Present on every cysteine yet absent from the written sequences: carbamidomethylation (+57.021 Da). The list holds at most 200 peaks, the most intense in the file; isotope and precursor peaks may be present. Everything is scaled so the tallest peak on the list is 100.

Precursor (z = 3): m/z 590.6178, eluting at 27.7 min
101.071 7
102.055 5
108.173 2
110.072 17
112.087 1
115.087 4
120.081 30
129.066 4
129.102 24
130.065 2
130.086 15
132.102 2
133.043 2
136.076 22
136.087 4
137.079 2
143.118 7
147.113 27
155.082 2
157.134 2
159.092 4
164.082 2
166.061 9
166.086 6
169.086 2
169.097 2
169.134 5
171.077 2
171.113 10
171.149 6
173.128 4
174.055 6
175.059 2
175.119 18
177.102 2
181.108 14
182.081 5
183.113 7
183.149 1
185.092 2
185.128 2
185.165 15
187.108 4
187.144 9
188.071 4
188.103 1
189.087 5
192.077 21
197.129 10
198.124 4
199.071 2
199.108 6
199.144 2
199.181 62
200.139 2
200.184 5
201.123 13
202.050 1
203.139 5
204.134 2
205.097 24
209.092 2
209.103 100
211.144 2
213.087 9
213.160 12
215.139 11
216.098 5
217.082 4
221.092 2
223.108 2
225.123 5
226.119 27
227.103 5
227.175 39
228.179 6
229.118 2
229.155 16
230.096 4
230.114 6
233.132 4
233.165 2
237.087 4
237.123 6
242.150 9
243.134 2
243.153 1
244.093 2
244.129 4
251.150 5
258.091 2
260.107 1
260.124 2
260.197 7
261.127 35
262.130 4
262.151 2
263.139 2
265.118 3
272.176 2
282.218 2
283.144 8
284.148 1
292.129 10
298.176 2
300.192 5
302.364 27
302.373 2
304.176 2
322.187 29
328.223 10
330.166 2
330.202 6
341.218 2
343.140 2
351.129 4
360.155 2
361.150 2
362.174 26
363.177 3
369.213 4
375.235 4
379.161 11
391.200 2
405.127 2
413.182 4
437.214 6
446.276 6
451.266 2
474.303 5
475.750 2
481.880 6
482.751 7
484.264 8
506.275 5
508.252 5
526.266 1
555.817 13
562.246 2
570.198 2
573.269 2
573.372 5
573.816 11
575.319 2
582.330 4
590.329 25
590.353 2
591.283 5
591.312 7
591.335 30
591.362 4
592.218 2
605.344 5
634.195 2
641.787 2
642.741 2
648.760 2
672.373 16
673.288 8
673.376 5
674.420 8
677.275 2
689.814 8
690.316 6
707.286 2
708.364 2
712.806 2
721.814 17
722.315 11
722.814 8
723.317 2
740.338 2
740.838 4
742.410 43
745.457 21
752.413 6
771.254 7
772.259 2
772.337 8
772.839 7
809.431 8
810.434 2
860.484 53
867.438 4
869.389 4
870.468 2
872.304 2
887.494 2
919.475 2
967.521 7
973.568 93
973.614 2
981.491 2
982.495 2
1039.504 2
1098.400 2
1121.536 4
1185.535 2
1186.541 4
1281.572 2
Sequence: ILTPCM(+15.99)NDHPEWIK
P(correct): 0.99
Matched intensity: 22%
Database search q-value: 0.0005
Protein's organism: Legionella pneumophila
Precursor neutral mass: 1768.832 Da
Cleavage: one end was not made by the enzyme
Ions assigned:
y1 147.113
y2 260.197
y3 446.276
y4 575.319
y5 672.373
y6 809.431
y9 1185.535
y10++ 673.288
y11++ 721.814
y12++ 772.337
b2 227.175
b3 328.223
y1-H2O 129.102
y1-NH3 130.086
y9-CH4SO 1121.536
y10-CH4SO 1281.572
y11-CH4SO++ 689.814
y11-H2O++ 712.806
y12-CH4SO++ 740.338
a2 199.181
imm(E) 102.055
imm(H) 110.072
imm(C(cam)) 133.043
imm(W) 159.092
a2 13C 200.184
b2 13C 228.179
y5 13C 673.376
y11-CH4SO++ 13C 690.316
y11++ 13C 722.315
y11++ 13C2 722.814
y11++ 13C3 723.317
y12++ 13C 772.839
y6 13C 810.434

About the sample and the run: Origin (species): Legionella pneumophila. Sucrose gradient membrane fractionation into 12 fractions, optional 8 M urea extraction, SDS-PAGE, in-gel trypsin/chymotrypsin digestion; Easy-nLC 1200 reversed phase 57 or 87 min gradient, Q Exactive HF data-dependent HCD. Proteins were subjected to digestion with trypsin. How were the ions fragmented? By HCD.